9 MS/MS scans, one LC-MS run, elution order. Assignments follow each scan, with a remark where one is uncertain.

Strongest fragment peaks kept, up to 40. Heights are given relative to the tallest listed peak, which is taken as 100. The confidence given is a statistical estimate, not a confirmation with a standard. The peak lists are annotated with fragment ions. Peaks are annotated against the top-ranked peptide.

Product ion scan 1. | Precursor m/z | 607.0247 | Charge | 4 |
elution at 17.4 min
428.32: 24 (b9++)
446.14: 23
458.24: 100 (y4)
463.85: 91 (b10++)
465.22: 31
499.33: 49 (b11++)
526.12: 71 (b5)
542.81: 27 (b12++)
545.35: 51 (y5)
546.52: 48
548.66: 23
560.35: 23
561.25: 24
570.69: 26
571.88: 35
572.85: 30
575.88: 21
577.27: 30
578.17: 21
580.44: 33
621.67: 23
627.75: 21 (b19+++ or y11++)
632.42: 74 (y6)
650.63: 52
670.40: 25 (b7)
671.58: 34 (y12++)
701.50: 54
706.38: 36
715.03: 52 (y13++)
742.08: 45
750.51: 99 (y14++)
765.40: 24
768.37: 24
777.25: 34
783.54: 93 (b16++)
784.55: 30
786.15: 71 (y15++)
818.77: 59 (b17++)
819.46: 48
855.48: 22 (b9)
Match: HAETSSGGQAASSHEQAR[+0.9840]SSPGER 0.90; alternatively HAETSSGGQAASSHEQ[+0.9840]ARSSPGER 0.10
The site of the modification is ambiguous.

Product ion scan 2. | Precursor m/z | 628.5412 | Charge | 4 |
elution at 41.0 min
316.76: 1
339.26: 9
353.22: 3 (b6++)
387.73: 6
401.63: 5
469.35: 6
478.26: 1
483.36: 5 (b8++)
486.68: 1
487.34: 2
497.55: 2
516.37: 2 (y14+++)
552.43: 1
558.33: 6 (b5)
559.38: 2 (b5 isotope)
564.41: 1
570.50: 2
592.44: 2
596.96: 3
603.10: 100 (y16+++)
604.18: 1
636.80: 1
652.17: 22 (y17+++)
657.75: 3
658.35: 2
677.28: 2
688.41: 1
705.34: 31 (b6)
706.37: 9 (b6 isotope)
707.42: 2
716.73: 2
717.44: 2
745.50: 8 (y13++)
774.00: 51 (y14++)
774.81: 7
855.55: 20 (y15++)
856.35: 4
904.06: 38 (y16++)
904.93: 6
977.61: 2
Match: GKC[+57.0215]VLFPYGGC[+57.0215]QGN[+0.9840]GNKFYSEK 0.70; alternatively GKC[+57.0215]VLFPYGGC[+57.0215]QGNGN[+0.9840]KFYSEK 0.10; alternatively GKC[+57.0215]VLFPYGGC[+57.0215]Q[+0.9840]GNGNKFYSEK 0.05
The site of the modification is ambiguous.

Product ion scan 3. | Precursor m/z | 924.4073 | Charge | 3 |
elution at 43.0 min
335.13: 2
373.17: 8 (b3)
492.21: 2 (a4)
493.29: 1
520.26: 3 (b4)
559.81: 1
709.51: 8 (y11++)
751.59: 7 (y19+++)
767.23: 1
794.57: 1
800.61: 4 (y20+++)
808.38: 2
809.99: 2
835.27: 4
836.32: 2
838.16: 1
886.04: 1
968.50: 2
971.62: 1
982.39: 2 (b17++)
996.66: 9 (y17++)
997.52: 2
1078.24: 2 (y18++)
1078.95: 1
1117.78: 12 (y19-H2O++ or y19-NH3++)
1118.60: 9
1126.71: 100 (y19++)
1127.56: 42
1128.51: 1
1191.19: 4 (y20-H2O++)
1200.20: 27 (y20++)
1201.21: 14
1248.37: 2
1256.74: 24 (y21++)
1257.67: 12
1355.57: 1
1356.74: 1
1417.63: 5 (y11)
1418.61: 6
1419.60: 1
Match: C[+57.0215]VLFPYGGC[+57.0215]QGN[+0.9840]GNKFYSEKEC[+57.0215]R 0.85; alternatively C[+57.0215]VLFPYGGC[+57.0215]Q[+0.9840]GNGNKFYSEKEC[+57.0215]R 0.05
The site of the modification is ambiguous.

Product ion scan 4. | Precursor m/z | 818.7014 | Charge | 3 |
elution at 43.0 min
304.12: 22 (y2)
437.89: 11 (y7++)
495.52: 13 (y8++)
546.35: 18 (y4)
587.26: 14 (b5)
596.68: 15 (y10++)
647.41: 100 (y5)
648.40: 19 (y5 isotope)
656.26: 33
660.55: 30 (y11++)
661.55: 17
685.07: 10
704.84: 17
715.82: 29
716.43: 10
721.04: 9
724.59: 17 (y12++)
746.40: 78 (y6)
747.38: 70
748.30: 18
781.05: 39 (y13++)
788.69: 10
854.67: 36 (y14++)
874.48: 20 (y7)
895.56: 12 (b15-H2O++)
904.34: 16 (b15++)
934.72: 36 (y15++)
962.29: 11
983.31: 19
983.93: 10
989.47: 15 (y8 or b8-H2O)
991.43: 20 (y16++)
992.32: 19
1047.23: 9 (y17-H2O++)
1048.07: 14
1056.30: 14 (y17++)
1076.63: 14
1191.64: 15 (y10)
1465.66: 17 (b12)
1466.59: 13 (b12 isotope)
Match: C[+39.9949]AEENC[+57.0215]FIQKSDDKVTLEER 0.70

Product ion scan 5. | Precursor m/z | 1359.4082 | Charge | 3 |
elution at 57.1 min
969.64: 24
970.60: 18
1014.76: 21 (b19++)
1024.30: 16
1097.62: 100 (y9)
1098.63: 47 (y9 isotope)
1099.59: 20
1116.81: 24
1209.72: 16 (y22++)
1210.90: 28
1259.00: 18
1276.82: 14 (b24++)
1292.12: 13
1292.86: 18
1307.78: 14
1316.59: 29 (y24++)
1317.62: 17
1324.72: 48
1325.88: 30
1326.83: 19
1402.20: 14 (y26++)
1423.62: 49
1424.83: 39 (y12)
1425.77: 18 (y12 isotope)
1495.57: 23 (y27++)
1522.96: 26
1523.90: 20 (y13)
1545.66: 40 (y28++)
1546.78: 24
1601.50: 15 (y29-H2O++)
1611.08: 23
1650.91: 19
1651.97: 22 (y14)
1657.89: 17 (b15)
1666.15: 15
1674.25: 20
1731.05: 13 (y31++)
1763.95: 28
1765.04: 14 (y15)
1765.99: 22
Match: VTGWGNLKETWTANVGKGQPSVLQVVN[+0.9840]LPIVERPVC[+57.0215]K selected as M+1 0.35; alternatively VTGWGNLKETWTANVGKGQPSVLQVVNLPIVERPVC[+57.0215]K selected as M+2 0.20; alternatively VTGWGNLKETWTAN[+0.9840]VGKGQPSVLQVVNLPIVERPVC[+57.0215]K selected as M+1 0.15; alternatively VTGWGNLKETWTANVGKGQ[+0.9840]PSVLQVVNLPIVERPVC[+57.0215]K selected as M+1 0.05
A deamidated peptide is hard to tell from a heavier isotope of the unmodified one.

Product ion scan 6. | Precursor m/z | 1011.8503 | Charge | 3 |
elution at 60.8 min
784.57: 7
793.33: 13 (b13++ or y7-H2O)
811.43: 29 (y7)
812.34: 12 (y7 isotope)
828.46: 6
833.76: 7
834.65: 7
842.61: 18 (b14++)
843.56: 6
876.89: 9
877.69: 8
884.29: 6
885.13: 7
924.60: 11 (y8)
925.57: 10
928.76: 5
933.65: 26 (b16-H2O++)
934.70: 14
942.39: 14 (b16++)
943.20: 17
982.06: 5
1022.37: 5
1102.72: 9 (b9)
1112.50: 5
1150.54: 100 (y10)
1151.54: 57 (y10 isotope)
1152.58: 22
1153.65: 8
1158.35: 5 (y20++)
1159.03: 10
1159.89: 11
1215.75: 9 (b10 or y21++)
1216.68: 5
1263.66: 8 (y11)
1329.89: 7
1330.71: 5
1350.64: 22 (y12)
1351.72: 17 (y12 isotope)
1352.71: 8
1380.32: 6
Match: FQVDNN[+0.9840]NRLLLQQVSLPELPGEYSMK 0.20; alternatively FQVDNNN[+0.9840]RLLLQQVSLPELPGEYSMK 0.15; alternatively FQVDN[+0.9840]NNRLLLQQVSLPELPGEYSMK 0.15; alternatively FQ[+0.9840]VDNNNRLLLQQVSLPELPGEYSMK 0.15
The site of the modification is ambiguous.

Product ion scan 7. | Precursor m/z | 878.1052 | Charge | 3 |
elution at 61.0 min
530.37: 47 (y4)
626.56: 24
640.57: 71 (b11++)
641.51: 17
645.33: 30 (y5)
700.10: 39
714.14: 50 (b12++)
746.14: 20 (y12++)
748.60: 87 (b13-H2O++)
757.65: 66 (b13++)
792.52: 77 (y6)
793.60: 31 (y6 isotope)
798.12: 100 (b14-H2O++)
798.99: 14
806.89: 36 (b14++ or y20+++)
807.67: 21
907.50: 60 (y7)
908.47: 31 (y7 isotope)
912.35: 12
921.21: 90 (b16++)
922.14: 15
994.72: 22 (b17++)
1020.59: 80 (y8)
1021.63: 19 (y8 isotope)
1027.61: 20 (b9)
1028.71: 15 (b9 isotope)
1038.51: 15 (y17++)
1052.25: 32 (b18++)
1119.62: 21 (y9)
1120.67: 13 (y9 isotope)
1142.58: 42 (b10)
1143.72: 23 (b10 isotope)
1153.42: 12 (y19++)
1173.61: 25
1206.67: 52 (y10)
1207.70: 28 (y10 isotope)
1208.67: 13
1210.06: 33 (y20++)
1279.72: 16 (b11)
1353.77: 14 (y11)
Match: TILDDLRAEDHFSVIDFN[+0.9840]QNIR 0.90

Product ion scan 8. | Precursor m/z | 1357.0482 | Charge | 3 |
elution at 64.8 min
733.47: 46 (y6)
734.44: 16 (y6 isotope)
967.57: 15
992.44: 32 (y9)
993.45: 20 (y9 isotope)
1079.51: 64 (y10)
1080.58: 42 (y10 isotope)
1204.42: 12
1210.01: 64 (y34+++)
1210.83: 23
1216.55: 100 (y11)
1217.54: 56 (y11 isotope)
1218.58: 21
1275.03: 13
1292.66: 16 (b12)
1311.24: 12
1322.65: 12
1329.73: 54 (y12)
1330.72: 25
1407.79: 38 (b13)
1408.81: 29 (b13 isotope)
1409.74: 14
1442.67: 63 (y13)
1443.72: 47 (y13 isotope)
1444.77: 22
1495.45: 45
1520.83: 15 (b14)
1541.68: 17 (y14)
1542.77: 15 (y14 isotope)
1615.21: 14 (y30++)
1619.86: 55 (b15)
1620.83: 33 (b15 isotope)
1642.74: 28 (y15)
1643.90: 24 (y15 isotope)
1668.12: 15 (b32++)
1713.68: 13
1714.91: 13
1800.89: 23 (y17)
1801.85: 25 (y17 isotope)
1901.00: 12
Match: VLLDGVQNPRAEDLVGKSLYVSATVILHSGSDMVQAER selected as M+2 0.85

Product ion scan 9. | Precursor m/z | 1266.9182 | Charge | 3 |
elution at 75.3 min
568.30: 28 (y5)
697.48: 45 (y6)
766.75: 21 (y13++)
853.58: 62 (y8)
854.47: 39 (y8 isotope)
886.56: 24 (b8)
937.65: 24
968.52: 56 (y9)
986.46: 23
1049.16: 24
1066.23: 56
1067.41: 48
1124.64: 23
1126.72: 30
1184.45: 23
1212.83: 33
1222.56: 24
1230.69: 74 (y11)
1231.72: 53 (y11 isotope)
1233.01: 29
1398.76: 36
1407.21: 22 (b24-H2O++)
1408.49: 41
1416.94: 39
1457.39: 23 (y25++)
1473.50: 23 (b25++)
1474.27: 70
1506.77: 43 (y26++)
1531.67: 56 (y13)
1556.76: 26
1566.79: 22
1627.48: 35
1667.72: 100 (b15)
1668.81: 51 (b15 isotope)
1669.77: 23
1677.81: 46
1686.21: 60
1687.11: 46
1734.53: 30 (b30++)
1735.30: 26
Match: TPEVTC[+57.0215]VVVDVSHEDPEVQFN[+0.9840]WYVDGVEVHNAK 0.35; alternatively TPEVTC[+57.0215]VVVDVSHEDPEVQ[+0.9840]FNWYVDGVEVHNAK 0.25
The site of the modification is ambiguous.

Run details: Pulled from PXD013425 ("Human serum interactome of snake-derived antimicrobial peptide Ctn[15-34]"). This one is from Homo sapiens. The peptides result from digestion with trypsin. The fragmentation method was CID, and the measurements were made on LTQ Orbitrap Velos. Low-resolution MS/MS; allow 0.5 m/z on fragment masses.